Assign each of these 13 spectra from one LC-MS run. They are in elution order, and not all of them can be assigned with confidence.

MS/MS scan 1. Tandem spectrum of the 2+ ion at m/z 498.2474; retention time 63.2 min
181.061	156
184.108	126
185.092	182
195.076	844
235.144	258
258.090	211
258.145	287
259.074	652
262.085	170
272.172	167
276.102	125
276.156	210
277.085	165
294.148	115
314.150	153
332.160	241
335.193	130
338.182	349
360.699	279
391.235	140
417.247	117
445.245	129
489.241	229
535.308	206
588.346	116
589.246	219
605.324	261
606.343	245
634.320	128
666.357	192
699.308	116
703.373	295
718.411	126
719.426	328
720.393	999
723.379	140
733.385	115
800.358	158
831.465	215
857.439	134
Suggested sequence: QM(+15.99)PSFIEK
Conf.: 0.90
Theoretical neutral mass: 994.4794 Da | Matched intensity: 46% | Bonds covered: 2 of 7 | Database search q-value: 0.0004 | Organism: Chlorobaculum tepidum
Ion assignments: 276.156 y2 +EK, 720.393 y6, 360.699 y6 2+, 276.102 b2 +QM(+15.99), 258.145 y2-H2O, 605.324 y5-H2O, 703.373 y6-NH3, 258.090 b2-H2O, 259.074 b2-NH3, 589.246 b5-H2O, 489.241 precursor-H2O 2+, 314.150 internal PSF-H2O, 332.160 internal PSF, 445.245 internal PSFI

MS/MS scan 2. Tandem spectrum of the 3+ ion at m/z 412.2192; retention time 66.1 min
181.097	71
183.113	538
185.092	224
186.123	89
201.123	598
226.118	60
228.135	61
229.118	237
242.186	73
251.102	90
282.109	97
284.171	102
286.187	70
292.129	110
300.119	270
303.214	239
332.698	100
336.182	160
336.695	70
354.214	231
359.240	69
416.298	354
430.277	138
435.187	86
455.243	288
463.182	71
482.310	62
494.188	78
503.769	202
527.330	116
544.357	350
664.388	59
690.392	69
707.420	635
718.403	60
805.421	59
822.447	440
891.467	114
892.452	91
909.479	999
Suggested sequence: LDPSDYQIKR
Conf.: 0.99
Theoretical neutral mass: 1233.6354 Da | Matched intensity: 79% | Bonds covered: 7 of 9 | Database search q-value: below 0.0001 | Organism: Chlorobaculum tepidum
Ion assignments: 303.214 y2 +KR, 416.298 y3 +I, 544.357 y4 +Q, 707.420 y5 +Y, 354.214 y5 2+, 822.447 y6 +D, 909.479 y7 +S, 455.243 y7 2+, 503.769 y8 2+ +P, 336.182 y8 3+, 229.118 b2 +LD, 286.187 y2-NH3, 527.330 y4-NH3, 690.392 y5-NH3, 805.421 y6-NH3, 891.467 y7-H2O, 892.452 y7-NH3, 201.123 a2, 185.092 internal PS, 242.186 internal IK, 282.109 internal DPS-H2O, 292.129 internal YQ, 300.119 internal DPS, 463.182 internal PSDY, 494.188 internal SDYQ

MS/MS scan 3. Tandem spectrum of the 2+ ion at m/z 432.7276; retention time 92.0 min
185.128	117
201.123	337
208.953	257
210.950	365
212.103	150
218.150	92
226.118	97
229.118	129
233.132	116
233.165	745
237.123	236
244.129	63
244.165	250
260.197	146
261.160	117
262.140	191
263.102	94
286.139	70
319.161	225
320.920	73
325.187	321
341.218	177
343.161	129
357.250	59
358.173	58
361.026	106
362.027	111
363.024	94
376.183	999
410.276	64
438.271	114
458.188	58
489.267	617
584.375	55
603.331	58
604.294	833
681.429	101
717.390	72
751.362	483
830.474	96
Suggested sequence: LFDIGGDK
Conf.: 0.99
Theoretical neutral mass: 863.4389 Da | Matched intensity: 60% | Bonds covered: 6 of 7 | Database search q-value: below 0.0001 | Organism: Chlorobaculum tepidum
Ion assignments: 262.140 y2 +DK, 319.161 y3 +G, 604.294 y6 +DIG, 751.362 y7 +F, 261.160 b2 +LF, 376.183 b3 +D, 489.267 b4 +I, 244.129 y2-H2O, 358.173 b3-H2O, 233.165 a2, 201.123 internal DI-CO, 229.118 internal DI, 263.102 internal FD, 286.139 internal DIG, 343.161 internal DIGG

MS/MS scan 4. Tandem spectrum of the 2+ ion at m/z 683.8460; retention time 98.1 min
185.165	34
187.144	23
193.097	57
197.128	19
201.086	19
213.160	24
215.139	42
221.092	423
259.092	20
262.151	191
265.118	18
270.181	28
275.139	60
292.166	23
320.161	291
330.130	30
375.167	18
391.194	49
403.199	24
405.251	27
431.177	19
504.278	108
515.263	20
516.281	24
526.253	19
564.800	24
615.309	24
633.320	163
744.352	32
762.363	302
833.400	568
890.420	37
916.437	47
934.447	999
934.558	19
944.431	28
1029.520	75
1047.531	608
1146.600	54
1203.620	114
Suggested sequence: YGVLTAEEIESR
Conf.: 0.99
Theoretical neutral mass: 1365.6776 Da | Matched intensity: 95% | Bonds covered: 10 of 11 | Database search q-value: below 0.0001 | Organism: Chlorobaculum tepidum
Ion assignments: 262.151 y2 +SR, 391.194 y3 +E, 504.278 y4 +I, 633.320 y5 +E, 762.363 y6 +E, 833.400 y7 +A, 934.447 y8 +T, 1047.531 y9 +L, 1146.600 y10 +V, 1203.620 y11 +G, 221.092 b2 +YG, 320.161 b3 +V, 615.309 y5-H2O, 744.352 y6-H2O, 916.437 y8-H2O, 1029.520 y9-H2O, 515.263 y9-H2O 2+, 564.800 y10-H2O 2+, 516.281 b5-H2O, 193.097 a2, 292.166 a3, 185.165 internal VL-CO, 187.144 internal LT-CO, 197.128 internal LT-H2O, 201.086 internal AE, 213.160 internal VL, 215.139 internal LT, 259.092 internal EE, 270.181 internal GVL, 330.130 internal AEE, 431.177 internal TAEE

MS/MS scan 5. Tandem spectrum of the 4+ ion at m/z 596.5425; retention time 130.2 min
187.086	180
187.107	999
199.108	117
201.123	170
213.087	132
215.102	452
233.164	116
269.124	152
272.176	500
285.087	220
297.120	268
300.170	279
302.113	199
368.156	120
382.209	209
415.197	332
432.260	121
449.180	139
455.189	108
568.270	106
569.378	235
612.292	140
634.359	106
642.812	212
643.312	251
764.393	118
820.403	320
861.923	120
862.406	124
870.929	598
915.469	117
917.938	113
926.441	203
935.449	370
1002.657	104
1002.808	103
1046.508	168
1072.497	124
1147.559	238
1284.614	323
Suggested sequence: LWDVETGNAIHTMSGHTTWVK
Conf.: 0.99
Theoretical neutral mass: 2382.1427 Da | Matched intensity: 68% | Bonds covered: 12 of 20 | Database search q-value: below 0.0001 | Organism: Chlorobaculum tepidum
Ion assignments: 432.260 y3 +WVK, 634.359 y5 +TT, 915.469 y8 +SGH, 1046.508 y9 +M, 1147.559 y10 +T, 1284.614 y11 +H, 642.812 y11 2+, 820.403 y15 2+, 870.929 y16 2+ +T, 935.449 y17 2+ +E, 568.270 y20 4+ +WDV, 300.170 b2 +LW, 415.197 b3 +D, 643.312 b5 +VE, 861.923 y16-H2O 2+, 862.406 y16-NH3 2+, 926.441 y17-H2O 2+, 272.176 a2, 187.107 internal DV-CO, 215.102 internal DV, 302.113 internal WD

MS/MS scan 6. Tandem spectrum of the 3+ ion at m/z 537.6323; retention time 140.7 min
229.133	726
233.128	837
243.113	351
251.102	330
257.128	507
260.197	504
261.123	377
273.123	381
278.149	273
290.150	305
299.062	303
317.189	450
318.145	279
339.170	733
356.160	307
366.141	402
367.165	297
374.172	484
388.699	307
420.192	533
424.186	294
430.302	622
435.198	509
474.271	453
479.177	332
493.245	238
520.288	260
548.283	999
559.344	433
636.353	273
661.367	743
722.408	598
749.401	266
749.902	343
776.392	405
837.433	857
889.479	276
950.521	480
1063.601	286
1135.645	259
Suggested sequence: LPEHALLDYEAVLK
Conf.: 0.99
Theoretical neutral mass: 1609.8716 Da | Matched intensity: 44% | Bonds covered: 9 of 13 | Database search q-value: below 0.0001 | Organism: Chlorobaculum tepidum
Ion assignments: 260.197 y2 +LK, 430.302 y4 +AV, 559.344 y5 +E, 722.408 y6 +Y, 837.433 y7 +D, 950.521 y8 +L, 1063.601 y9 +L, 636.353 y11 2+ +HA, 749.401 y13 2+ +PE, 548.283 b5, 661.367 b6 +L, 889.479 b8 +LD, 520.288 a5, 435.198 internal PEHA, 479.177 internal DYEA, 749.902 y13 2+ iso1

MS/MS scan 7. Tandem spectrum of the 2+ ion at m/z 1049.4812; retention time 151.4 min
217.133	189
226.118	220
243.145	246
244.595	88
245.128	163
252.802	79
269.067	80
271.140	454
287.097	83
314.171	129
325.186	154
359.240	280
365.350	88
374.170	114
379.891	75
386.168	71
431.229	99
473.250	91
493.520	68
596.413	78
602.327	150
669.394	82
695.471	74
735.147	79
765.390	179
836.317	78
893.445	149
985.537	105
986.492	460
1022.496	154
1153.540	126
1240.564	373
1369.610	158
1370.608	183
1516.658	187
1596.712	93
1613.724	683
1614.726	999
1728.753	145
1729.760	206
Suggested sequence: GNVVDPFESMEQYGADAIR
Conf.: 0.99
Theoretical neutral mass: 2096.9473 Da | Matched intensity: 71% | Bonds covered: 12 of 18 | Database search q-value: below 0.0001 | Organism: Chlorobaculum tepidum
Ion assignments: 359.240 y3 +AIR, 602.327 y6 +GAD, 765.390 y7 +Y, 893.445 y8 +Q, 1022.496 y9 +E, 1153.540 y10 +M, 1240.564 y11 +S, 1369.610 y12 +E, 1516.658 y13 +F, 1613.724 y14 +P, 1728.753 y15 +D, 271.140 b3 +GNV, 1596.712 y14-NH3, 243.145 a3, 217.133 internal PF-CO, 245.128 internal PF, 314.171 internal VVD, 374.170 internal PFE, 1370.608 y12 iso1, 1614.726 y14 iso1, 1729.760 y15 iso1

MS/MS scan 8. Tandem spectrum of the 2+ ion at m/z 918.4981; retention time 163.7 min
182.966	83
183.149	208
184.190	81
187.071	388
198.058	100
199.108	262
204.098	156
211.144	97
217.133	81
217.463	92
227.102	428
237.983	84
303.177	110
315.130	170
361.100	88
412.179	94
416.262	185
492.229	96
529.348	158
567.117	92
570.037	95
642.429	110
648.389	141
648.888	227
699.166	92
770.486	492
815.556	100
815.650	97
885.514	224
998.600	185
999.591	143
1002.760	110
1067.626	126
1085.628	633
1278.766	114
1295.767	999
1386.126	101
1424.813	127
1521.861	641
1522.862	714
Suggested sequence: DAQPEPLSLDQLLLQR
Conf.: 0.99
Theoretical neutral mass: 1834.9789 Da | Matched intensity: 76% | Bonds covered: 12 of 15 | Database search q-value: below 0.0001 | Organism: Chlorobaculum tepidum
Ion assignments: 303.177 y2 +QR, 416.262 y3 +L, 529.348 y4 +L, 642.429 y5 +L, 770.486 y6 +Q, 885.514 y7 +D, 998.600 y8 +L, 1085.628 y9 +S, 1295.767 y11 +PL, 648.389 y11 2+, 1424.813 y12 +E, 1521.861 y13 +P, 187.071 b2 +DA, 315.130 b3 +Q, 412.179 b4 +P, 1067.626 y9-H2O, 183.149 internal PL-CO, 199.108 internal PE-CO, 211.144 internal PL, 227.102 internal PE, 1522.862 y13 iso1

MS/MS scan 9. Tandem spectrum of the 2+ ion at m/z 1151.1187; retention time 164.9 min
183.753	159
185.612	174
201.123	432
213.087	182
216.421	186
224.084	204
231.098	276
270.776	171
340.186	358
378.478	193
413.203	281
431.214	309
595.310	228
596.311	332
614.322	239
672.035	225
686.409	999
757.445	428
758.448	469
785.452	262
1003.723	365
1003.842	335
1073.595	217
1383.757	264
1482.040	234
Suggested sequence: SLTELSLSGNNISDIAPLESLK
Conf.: 0.60
Ion assignments: 686.409 y6, 757.445 y7 +A, 201.123 b2 +SL, 431.214 b4 +TE, 413.203 b4-H2O, 340.186 internal PLE

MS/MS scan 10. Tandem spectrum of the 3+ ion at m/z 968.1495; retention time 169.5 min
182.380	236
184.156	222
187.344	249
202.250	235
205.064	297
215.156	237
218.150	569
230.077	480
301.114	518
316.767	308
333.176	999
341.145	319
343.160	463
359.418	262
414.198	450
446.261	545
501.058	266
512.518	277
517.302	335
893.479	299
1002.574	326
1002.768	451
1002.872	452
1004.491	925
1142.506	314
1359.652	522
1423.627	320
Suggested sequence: AVENVNTLINDALLGM(+15.99)DVTEQEAIDAK
Conf.: 0.60
Ion assignments: 218.150 y2 +AK, 333.176 y3 +D, 446.261 y4 +I, 517.302 y5 +A, 1004.491 y9, 414.198 b4, 301.114 internal NDA, 343.160 internal VEN

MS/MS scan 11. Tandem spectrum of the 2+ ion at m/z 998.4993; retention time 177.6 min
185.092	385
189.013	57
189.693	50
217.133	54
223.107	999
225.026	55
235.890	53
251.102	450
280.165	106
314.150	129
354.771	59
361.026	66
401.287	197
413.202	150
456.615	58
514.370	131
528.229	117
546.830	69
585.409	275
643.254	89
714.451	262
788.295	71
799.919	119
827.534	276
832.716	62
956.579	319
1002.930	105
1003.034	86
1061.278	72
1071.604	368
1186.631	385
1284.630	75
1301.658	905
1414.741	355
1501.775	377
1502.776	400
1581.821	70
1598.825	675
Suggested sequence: SYFPSIDDDELEAILIR
Conf.: 0.99
Theoretical neutral mass: 1994.9837 Da | Matched intensity: 86% | Bonds covered: 13 of 16 | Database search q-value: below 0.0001 | Organism: Chlorobaculum tepidum
Ion assignments: 401.287 y3 +LIR, 514.370 y4 +I, 585.409 y5 +A, 714.451 y6 +E, 827.534 y7 +L, 956.579 y8 +E, 1071.604 y9 +D, 1186.631 y10 +D, 1301.658 y11 +D, 1414.741 y12 +I, 1501.775 y13 +S, 1598.825 y14 +P, 799.919 y14 2+, 251.102 b2 +SY, 1284.630 y11-NH3, 223.107 a2, 185.092 internal PS, 413.202 internal PSID, 528.229 internal PSIDD, 643.254 internal PSIDDD, 1502.776 y13 iso1

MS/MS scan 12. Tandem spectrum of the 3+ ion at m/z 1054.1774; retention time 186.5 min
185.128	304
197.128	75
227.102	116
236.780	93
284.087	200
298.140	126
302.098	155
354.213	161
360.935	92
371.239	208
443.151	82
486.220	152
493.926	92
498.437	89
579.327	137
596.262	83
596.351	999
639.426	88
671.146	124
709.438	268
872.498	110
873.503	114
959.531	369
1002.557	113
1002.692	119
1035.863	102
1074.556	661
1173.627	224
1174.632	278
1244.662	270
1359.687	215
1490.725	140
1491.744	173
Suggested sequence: ALEGDPEAEKQIM(+15.99)ELMDAVDSYIPQPVR
Conf.: 0.85
Theoretical neutral mass: 3159.5104 Da | Matched intensity: 81% | Bonds covered: 12 of 27 | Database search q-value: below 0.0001 | Organism: Chlorobaculum tepidum
Ion assignments: 371.239 y3 +PVR, 596.351 y5 +PQ, 709.438 y6 +I, 872.498 y7 +Y, 959.531 y8 +S, 1074.556 y9 +D, 1173.627 y10 +V, 1244.662 y11 +A, 1359.687 y12 +D, 1490.725 y13 +M, 185.128 b2 +AL, 486.220 b5 +EGD, 354.213 y3-NH3, 579.327 y5-NH3, 197.128 internal PV, 227.102 internal PE, 284.087 internal EGD-H2O, 298.140 internal PEA, 302.098 internal EGD, 873.503 y7 iso1, 1174.632 y10 iso1

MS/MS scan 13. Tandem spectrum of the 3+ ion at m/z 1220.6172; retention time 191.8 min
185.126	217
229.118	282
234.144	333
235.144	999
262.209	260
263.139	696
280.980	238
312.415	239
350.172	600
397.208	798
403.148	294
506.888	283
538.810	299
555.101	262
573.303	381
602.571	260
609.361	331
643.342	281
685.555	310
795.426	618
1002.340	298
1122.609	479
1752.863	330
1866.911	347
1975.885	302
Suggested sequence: YVSLGAFDAGLTGKDWIIETDADVVEVADLVYSK
Conf.: 0.60
Ion assignments: 234.144 y2 +SK, 397.208 y3 +Y, 609.361 y5 +LV, 795.426 y7 +AD, 1122.609 y10 +VEV, 1752.863 y16, 263.139 b2 +YV, 350.172 b3 +S, 573.303 b6-H2O, 235.144 a2, 229.118 internal VE, 403.148 internal TDAD

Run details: The analysed material came from Chlorobaculum tepidum TLS. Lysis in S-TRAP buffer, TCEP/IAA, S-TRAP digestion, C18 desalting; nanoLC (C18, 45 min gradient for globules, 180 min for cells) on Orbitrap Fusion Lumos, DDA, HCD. Experimental condition: material: whole cell lysate; time: 40 hours post incubation. Digestion protease: trypsin. The experiment used HCD for fragmentation.